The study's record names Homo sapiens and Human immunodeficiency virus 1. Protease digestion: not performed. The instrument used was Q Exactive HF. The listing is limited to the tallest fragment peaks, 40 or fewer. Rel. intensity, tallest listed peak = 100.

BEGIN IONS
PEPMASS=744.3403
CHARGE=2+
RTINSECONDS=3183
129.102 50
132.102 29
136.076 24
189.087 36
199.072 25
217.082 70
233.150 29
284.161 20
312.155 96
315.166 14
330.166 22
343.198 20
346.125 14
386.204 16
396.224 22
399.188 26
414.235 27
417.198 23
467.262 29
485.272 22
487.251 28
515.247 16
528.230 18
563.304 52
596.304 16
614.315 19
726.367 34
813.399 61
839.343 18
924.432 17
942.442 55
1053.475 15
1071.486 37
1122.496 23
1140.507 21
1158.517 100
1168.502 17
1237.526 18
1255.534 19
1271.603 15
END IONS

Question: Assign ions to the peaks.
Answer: y1 132.102, imm Y 136.076, a2 189.087, b2-H2O 199.072, b2 217.082, y2 233.150, b3-H2O 312.155, b3 330.166, int(SEE) 346.125, b4-H2O 399.188, b4 417.198, b5-H2O 528.230, y5 563.304, y6 726.367, y7 813.399, y8-H2O 924.432, y8 942.442, b9 1053.475, y9 1071.486, y10-H2O 1140.507, y10 1158.517, b10 1168.502, b11-H2O 1237.526, b11 1255.534, y11 1271.603

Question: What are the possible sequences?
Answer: DTLSEESYKDSTL (confident, 99%)

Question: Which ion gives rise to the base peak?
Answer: The ion observed at m/z 1158.517 is y10. It represents the last 10 residues (SEESYKDSTL), charge 1+.

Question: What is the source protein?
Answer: 14-3-3 protein epsilon (YWHAE, P62258, Homo sapiens), residues 207 to 219 (not unique: other genes encoding it, 1).

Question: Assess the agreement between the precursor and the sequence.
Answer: Theoretical m/z 744.3410; mass error -1.0 ppm.

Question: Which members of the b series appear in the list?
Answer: b2, b3, b4, b9, b10 and b11.